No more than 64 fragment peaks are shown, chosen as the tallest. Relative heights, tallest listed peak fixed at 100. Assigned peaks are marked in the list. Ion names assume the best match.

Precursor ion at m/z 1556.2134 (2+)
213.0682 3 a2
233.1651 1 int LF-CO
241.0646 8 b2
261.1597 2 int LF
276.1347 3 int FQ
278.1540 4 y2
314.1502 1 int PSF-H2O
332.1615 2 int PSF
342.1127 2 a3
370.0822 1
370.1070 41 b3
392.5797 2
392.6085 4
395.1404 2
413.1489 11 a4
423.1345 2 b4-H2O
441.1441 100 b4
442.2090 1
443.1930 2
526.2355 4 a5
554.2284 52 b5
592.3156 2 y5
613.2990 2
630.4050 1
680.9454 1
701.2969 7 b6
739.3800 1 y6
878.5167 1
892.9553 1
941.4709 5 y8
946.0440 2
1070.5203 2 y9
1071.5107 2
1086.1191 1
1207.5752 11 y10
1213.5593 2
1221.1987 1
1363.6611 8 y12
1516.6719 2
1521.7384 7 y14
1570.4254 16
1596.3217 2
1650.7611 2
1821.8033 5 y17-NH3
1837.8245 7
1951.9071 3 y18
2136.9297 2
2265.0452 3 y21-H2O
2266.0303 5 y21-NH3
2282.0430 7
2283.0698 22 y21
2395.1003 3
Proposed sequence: C[Pyro-carbamidomethyl]PEALFQPSFLGMESAGVHETTFNSIMK [fair]
Observed mass: 3110.412 Da

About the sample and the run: The sample was sourced from Schistosoma mansoni. Sample conditions: material: esophageal fragment; time: adult, 45 days after mouse infection. Digestion: trypsin.